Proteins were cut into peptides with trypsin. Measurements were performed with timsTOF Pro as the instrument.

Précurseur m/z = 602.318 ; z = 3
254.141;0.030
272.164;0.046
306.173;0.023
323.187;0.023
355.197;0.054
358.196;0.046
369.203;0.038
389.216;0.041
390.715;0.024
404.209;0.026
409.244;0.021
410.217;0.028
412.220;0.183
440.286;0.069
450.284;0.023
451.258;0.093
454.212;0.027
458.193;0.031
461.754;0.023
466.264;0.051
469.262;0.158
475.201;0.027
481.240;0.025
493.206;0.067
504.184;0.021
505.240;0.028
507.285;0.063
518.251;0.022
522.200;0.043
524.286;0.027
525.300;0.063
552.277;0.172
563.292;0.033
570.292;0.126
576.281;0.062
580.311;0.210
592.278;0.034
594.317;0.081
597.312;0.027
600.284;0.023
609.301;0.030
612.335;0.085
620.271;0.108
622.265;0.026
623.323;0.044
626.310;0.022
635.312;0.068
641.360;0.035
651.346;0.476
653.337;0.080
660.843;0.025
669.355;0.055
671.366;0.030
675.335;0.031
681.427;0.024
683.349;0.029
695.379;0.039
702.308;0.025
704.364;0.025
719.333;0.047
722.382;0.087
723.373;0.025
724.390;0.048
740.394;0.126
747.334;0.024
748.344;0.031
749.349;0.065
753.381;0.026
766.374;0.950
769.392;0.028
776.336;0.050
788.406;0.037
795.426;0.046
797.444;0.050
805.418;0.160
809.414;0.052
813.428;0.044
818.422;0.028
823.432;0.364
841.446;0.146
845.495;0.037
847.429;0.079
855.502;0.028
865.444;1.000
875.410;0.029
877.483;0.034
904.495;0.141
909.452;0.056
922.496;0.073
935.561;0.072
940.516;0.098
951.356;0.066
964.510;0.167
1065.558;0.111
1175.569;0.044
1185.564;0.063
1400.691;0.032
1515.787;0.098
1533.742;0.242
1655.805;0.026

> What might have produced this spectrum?
IGTPVGSQTVVDANGYVK, probability 99%

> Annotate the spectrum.
272.16 = b3; 355.20 = GTPV internal; 409.24 = y3; 466.26 = y4; 525.30 = b6; 570.29 = PVGSQT internal; 580.31 = y5; 594.32 = b7-H2O; 597.31 = y11²⁺; 612.34 = b7; 651.35 = y6; 722.38 = b8-H2O; 723.37 = b8-NH3; 740.39 = b8; 749.35 = y7-NH3; 766.37 = y7; 809.41 = y16-NH3²⁺; 823.43 = b9-H2O; 841.45 = b9; 847.43 = y8-H2O; 865.44 = y8; 922.50 = b10-H2O; 940.52 = b10; 964.51 = y9; 1065.56 = y10; 1515.79 = y15-H2O

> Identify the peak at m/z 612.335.
For m/z 612.335, the assignment is b7: the first 7 residues (IGTPVGS), charge 1+.

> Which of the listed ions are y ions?
y3, y4, y5, y6, y7, y8, y9, y10 and y11.

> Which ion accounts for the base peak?
The ion observed at m/z 865.444 is y8. It represents the last 8 residues (VDANGYVK), charge 1+.